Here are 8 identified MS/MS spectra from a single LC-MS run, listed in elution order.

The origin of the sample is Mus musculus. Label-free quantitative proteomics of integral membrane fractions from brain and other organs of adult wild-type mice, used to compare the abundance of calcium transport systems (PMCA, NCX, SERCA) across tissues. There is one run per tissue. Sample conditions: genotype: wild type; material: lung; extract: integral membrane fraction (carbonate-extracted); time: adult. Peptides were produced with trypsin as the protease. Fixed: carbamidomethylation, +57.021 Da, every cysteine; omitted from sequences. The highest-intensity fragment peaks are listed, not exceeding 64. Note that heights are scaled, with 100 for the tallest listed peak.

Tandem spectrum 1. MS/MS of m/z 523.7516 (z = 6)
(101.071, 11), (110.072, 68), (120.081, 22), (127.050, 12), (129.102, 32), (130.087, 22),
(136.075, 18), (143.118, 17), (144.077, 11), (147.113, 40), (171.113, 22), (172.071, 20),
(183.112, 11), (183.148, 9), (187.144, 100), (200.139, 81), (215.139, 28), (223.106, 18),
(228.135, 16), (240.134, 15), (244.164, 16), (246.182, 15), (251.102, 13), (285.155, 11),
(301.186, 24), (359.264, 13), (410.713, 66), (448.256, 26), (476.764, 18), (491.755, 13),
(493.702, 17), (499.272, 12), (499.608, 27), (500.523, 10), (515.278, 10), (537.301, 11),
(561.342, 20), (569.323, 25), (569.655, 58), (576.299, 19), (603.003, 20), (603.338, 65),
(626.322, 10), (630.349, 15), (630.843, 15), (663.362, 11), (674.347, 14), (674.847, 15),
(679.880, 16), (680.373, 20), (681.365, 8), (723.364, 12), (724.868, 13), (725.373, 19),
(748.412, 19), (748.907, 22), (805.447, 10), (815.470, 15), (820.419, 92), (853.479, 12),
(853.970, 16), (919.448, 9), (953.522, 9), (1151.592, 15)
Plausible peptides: {"TLTPGGHAEHDGQPYCHKPCYGILFGPK": "probable, 90%"}
PTMs: only the fixed ones; Chemical formula: C140H205N39O40S2; Theoretical neutral mass: 3136.4647 Da; Explained intensity: 31%; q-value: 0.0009; Protein: Cysteine-rich protein 2 (Crip2, Q9DCT8); Order not fixed by the main ion series: T1-L2, T3-K18, P19-I23
What each peak is: {"y1 +K": 147.11, "y2 +P": 244.16, "y3 +G": 301.19, "y4 +F": 448.26, "y5 +L": 561.34, "y10": 1151.59, "y10^2+": 576.30, "b2 +TL": 215.14, "y1-H2O": 129.10, "y1-NH3": 130.09, "a2": 187.14, "immonium Q": 101.07, "immonium H": 110.07, "immonium F": 120.08, "immonium Y": 136.08}

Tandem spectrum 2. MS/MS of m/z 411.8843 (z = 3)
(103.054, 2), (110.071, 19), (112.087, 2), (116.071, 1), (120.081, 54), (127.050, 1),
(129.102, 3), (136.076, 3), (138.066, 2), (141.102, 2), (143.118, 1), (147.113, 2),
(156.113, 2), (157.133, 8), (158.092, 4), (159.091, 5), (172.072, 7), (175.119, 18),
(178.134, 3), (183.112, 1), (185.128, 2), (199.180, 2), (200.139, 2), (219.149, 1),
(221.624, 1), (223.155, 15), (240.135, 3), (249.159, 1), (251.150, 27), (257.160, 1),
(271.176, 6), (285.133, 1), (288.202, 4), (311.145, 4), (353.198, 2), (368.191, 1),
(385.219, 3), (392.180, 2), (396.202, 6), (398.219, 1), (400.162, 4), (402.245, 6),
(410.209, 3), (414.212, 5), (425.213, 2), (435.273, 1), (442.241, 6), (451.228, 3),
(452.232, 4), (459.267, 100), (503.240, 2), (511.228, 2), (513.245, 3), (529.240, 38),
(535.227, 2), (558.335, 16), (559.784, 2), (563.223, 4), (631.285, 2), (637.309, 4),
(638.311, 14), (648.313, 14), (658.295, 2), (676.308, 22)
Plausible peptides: {"HLYDFVGNIR": "confident, 99%"}
PTMs: none; Chemical formula: C57H84N16O15; Theoretical neutral mass: 1232.6302 Da; Explained intensity: 79%; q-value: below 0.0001; Protein: Phospholipid-transporting ATPase IA (Atp8a1, P70704); Order not fixed by the main ion series: H1-L2
What each peak is: {"y1 +R": 175.12, "y2 +I": 288.20, "y3 +N": 402.25, "y4 +G": 459.27, "y5 +V": 558.34, "b2 +HL": 251.15, "b3 +Y": 414.21, "b4 +D": 529.24, "b5 +F": 676.31, "y1-NH3": 158.09, "y2-NH3": 271.18, "y3-NH3": 385.22, "y4-NH3": 442.24, "y4-NH3^2+": 221.62, "b3-H2O": 396.20, "b4-H2O": 511.23, "b5-H2O": 658.30, "a2": 223.16, "a5": 648.31, "int GN": 172.07, "int LYD": 392.18, "immonium H": 110.07, "immonium R-NH3": 112.09, "immonium F": 120.08, "immonium Y": 136.08}

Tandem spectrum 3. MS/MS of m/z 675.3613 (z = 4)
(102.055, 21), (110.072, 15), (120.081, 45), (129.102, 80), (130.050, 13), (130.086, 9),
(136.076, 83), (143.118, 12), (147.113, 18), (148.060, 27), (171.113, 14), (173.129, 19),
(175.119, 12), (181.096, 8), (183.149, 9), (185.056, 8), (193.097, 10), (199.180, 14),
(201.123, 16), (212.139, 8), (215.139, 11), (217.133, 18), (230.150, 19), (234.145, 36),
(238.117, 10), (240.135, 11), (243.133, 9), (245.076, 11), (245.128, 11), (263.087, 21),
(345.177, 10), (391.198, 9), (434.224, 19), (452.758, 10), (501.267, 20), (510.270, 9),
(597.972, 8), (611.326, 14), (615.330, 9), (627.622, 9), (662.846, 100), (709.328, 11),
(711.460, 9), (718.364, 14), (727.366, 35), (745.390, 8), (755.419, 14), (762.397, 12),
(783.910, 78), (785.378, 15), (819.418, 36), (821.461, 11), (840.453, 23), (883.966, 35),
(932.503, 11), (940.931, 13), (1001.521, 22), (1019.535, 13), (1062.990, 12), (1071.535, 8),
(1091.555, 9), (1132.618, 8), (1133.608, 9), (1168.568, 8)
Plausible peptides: {"LRM[Oxidation]PTFGLSLLEPRPSGPEAVAESK": "confident, 99%"}
PTMs: oxidation on M3; Chemical formula: C119H196N32O37S; Theoretical neutral mass: 2697.4160 Da; Explained intensity: 62%; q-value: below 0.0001; Protein: Periaxin (Prx, O55103); Order not fixed by the main ion series: L1-T5, P13-R14, P15-V21, A22-E23
What each peak is: {"y1 +K": 147.11, "y2 +S": 234.15, "y4 +AE": 434.22, "y11": 1071.54, "y13^2+ +PR": 662.85, "y14^2+ +E": 727.37, "y15^2+ +L": 783.91, "y16^2+ +L": 840.45, "y17^2+ +S": 883.97, "b5": 615.33, "b6 +F": 762.40, "b7 +G": 819.42, "b8 +L": 932.50, "b9 +S": 1019.54, "b9^2+": 510.27, "b10 +L": 1132.62, "y1-H2O": 129.10, "y1-NH3": 130.09, "y3-H2O": 345.18, "y14-H2O^2+": 718.36, "b7-CH4SO": 755.42, "b9-H2O": 1001.52, "b9-H2O^2+": 501.27, "int GL-CO": 143.12, "int GL": 171.11, "int LS-CO": 173.13, "int LS": 201.12, "int LE-CO": 215.14, "int LE": 243.13, "immonium E": 102.06, "immonium F": 120.08}

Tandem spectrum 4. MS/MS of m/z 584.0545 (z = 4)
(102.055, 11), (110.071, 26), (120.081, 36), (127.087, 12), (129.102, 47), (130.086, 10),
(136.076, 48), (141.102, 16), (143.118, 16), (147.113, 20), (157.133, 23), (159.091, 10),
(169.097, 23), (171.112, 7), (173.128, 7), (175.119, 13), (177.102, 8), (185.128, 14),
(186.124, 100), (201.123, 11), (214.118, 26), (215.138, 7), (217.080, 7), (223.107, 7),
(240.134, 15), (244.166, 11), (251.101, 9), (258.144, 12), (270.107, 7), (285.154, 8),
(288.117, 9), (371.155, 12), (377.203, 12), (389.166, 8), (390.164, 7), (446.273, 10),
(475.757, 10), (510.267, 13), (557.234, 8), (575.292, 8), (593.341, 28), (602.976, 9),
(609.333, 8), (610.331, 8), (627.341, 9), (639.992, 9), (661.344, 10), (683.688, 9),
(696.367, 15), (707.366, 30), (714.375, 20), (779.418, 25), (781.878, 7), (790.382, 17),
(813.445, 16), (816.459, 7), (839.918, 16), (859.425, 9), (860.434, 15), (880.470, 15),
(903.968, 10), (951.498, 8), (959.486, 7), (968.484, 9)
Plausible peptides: {"NVALEKVEELEEHVSHLTEK": "confident, 99%"}
PTMs: none; Chemical formula: C101H165N27O36; Theoretical neutral mass: 2332.1911 Da; Explained intensity: 54%; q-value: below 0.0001; Protein: Formin-like protein 3 (Fmnl3, Q6ZPF4); Order not fixed by the main ion series: N1-V2, L10-E12, H16-L17, T18-E19
What each peak is: {"y1 +K": 147.11, "y3 +TE": 377.20, "y5 +HL": 627.34, "y6 +S": 714.38, "y7 +V": 813.45, "y8^2+ +H": 475.76, "y11^2+ +LEE": 661.34, "y13^2+ +EE": 790.38, "y14^2+ +V": 839.92, "y15^2+ +K": 903.97, "y15^3+": 602.98, "y16^2+ +E": 968.48, "y17^3+ +L": 683.69, "y18^3+ +A": 707.37, "b2 +NV": 214.12, "b3 +A": 285.15, "y1-H2O": 129.10, "y1-NH3": 130.09, "y2-H2O": 258.14, "y5-H2O": 609.33, "y6-H2O": 696.37, "y16-H2O^2+": 959.49, "a2": 186.12, "int VA-CO": 143.12, "int AL-CO": 157.13, "int VA": 171.11, "int AL": 185.13, "int LT": 215.14, "immonium E": 102.06, "immonium H": 110.07}

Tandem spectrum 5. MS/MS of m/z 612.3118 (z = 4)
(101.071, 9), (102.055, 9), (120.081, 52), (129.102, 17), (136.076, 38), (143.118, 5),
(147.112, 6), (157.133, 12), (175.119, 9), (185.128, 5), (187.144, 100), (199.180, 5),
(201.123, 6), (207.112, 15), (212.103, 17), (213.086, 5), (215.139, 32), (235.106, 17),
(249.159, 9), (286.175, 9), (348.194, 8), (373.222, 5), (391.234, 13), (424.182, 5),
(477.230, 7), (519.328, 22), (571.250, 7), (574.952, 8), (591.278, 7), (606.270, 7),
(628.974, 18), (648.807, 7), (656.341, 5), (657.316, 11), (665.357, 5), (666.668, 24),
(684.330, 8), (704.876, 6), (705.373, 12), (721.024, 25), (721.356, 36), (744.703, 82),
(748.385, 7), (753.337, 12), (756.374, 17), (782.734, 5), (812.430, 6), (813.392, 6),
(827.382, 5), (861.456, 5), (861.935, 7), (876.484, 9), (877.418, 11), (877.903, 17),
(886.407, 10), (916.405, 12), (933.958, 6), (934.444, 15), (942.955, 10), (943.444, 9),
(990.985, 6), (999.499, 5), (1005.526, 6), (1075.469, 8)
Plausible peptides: {"TLAYIITELDEREREEFYR": "probable, 90%"}
PTMs: none; Chemical formula: C109H168N28O36; Theoretical neutral mass: 2445.2176 Da; Explained intensity: 67%; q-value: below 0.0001; Protein: V-type proton ATPase subunit D (Atp6v1d, P57746); Order not fixed by the main ion series: T1-L2, T7-D10, E11-Y18
What each peak is: {"y1 +R": 175.12, "y9^2+": 657.32, "y13^2+": 886.41, "y13^3+": 591.28, "y14^2+ +I": 942.96, "y14^3+": 628.97, "y15^2+ +I": 999.50, "y15^3+": 666.67, "y16^3+ +Y": 721.02, "y17^3+ +A": 744.70, "b2 +TL": 215.14, "b3 +A": 286.18, "y9-NH3^2+": 648.81, "y12-NH3^2+": 827.38, "y13-H2O^2+": 877.42, "y13-NH3^2+": 877.90, "y14-H2O^2+": 933.96, "y14-NH3^2+": 934.44, "y15-NH3^2+": 990.99, "a2": 187.14, "int LA-CO": 157.13, "int LA": 185.13, "int AY-CO": 207.11, "int AY": 235.11, "int LAY": 348.19, "immonium E": 102.06, "immonium F": 120.08, "immonium Y": 136.08, "y16^3+ M+1": 721.36}

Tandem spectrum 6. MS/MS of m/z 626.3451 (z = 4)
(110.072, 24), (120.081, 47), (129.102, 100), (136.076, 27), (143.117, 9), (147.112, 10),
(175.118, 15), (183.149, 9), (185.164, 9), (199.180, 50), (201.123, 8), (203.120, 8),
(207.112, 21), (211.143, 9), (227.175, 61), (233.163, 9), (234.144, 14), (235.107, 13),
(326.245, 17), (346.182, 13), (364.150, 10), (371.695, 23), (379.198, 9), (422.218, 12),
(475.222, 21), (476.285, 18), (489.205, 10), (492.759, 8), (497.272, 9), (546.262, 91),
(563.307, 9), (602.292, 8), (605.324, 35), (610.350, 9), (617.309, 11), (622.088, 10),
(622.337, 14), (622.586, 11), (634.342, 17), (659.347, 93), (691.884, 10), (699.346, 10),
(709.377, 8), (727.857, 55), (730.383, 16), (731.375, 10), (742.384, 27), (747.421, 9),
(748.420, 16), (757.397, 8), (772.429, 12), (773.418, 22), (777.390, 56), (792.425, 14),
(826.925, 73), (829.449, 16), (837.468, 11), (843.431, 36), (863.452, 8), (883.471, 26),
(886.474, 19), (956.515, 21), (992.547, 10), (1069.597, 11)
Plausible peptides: {"KMVEEIVKYEALLLTHETSIR": "confident, 99%"}
PTMs: none; Chemical formula: C112H188N28O34S; Theoretical neutral mass: 2501.3563 Da; Explained intensity: 28%; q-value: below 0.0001; Protein: Fibrinogen gamma chain (Fgg, Q8VCM7); Order not fixed by the main ion series: K1-M2, V3-I6, E10-L12, T18-I20
What each peak is: {"y1 +R": 175.12, "y4 +TSI": 476.29, "y5 +E": 605.32, "y6 +H": 742.38, "y6^2+": 371.70, "y7 +T": 843.43, "y7^2+": 422.22, "y8 +L": 956.52, "y9 +L": 1069.60, "y12^2+ +EAL": 691.88, "y13^2+ +Y": 773.42, "y14^2+ +K": 837.47, "y19^3+": 748.42, "b6": 730.38, "b7 +V": 829.45, "precursor-NH3^4+": 622.09, "int YEA": 364.15, "int MVEE": 489.21, "immonium H": 110.07, "immonium Y": 136.08, "precursor-NH3^4+ M+1": 622.34, "precursor-NH3^4+ M+2": 622.59}
Likely interfering peptide: FSPLTANLM[Oxidation]NLLAENGR (3+, m/z 626.32): b2 235.11, y3 346.18, y4 475.22, y5 546.26, y6 659.35, b7 731.38, y7 772.43, y8 886.47

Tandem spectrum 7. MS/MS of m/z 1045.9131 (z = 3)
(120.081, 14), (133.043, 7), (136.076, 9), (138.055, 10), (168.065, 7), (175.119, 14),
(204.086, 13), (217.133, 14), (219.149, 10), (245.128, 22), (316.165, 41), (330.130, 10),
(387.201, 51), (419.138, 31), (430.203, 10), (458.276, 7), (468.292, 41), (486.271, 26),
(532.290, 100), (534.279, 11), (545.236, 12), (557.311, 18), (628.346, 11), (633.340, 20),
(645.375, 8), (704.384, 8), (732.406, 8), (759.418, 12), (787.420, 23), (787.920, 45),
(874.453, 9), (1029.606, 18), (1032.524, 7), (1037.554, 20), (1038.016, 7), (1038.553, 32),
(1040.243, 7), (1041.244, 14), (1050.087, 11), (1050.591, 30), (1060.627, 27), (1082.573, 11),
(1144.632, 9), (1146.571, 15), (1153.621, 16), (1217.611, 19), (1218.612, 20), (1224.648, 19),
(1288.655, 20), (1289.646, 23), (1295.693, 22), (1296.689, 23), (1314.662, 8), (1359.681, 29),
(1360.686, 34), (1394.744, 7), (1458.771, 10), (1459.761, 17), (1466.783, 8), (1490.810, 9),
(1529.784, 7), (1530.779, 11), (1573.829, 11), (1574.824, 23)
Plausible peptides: {"RHILAILQDYPSLRPPIDHLCELLPR": "probable, 90%"}
PTMs: only the fixed ones; Chemical formula: C142H231N41O37S; Theoretical neutral mass: 3134.7175 Da; Explained intensity: 17%; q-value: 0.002; Protein: NADPH--cytochrome P450 reductase (Por, P37040); Order not fixed by the main ion series: R1-D9, Y10-S12, L13-R14, I17-D18, H19-L20, C21-P25
What each peak is: {"y1 +R": 175.12, "y6": 787.42, "y8 +HL": 1037.55, "y10^2+ +ID": 633.34, "y12 +PP": 1459.76, "y17^2+": 1038.55, "b9": 1060.63, "b12^2+ +YPS": 704.38, "b18^2+": 1050.09, "precursor-NH3^3+": 1040.24, "immonium C(cam)": 133.04, "immonium Y": 136.08}
Likely interfering peptide: FVPFAAVAAANCINIPLM[Oxidation]R (2+, m/z 1046.05): y4 532.29, y5 645.38, b7 732.41, y6 759.42, y8 1032.52, y9 1146.57, y10 1217.61, y11 1288.66, y12 1359.68, y14 1529.78

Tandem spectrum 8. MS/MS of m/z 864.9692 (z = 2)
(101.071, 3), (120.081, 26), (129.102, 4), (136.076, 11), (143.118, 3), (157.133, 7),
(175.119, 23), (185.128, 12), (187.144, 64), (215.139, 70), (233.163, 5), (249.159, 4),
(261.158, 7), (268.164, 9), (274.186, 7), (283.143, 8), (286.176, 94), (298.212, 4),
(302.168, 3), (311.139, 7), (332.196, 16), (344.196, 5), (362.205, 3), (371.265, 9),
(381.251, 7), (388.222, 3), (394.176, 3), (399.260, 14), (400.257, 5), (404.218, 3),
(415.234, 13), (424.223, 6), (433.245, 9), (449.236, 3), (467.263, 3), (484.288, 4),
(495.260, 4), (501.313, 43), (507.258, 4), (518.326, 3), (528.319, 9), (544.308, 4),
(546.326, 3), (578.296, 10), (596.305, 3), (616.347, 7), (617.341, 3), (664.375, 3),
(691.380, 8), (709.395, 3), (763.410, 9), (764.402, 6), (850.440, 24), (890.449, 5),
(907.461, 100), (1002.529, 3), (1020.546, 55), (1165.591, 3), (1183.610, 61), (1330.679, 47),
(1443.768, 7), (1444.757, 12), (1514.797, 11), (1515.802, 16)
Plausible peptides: {"TIALFYLGSFDNIVR": "confident, 99%"}
PTMs: none; Chemical formula: C82H125N19O22; Theoretical neutral mass: 1727.9247 Da; Explained intensity: 87%; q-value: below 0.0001; Protein: 3-ketodihydrosphingosine reductase (Kdsr, Q6GV12); Order not fixed by the main ion series: T1-I2, N12-I13
What each peak is: {"y1 +R": 175.12, "y2 +V": 274.19, "y4 +NI": 501.31, "y5 +D": 616.35, "y6 +F": 763.41, "y7 +S": 850.44, "y8 +G": 907.46, "y9 +L": 1020.55, "y10 +Y": 1183.61, "y11 +F": 1330.68, "y12 +L": 1443.77, "y13 +A": 1514.80, "b2 +TI": 215.14, "b3 +A": 286.18, "b4 +L": 399.26, "b5 +F": 546.33, "b6 +Y": 709.40, "y4-NH3": 484.29, "y9-H2O": 1002.53, "y10-H2O": 1165.59, "b3-H2O": 268.16, "b4-H2O": 381.25, "b5-H2O": 528.32, "b6-H2O": 691.38, "a2": 187.14, "a4": 371.27, "int IA-CO": 157.13, "int IA": 185.13, "int LF-CO": 233.16, "int LF": 261.16, "int FY-CO": 283.14, "int IAL": 298.21, "int FY": 311.14, "int ALF": 332.20, "int LFY": 424.22, "int ALFY": 495.26, "immonium F": 120.08, "immonium Y": 136.08, "y13 M+1": 1515.80}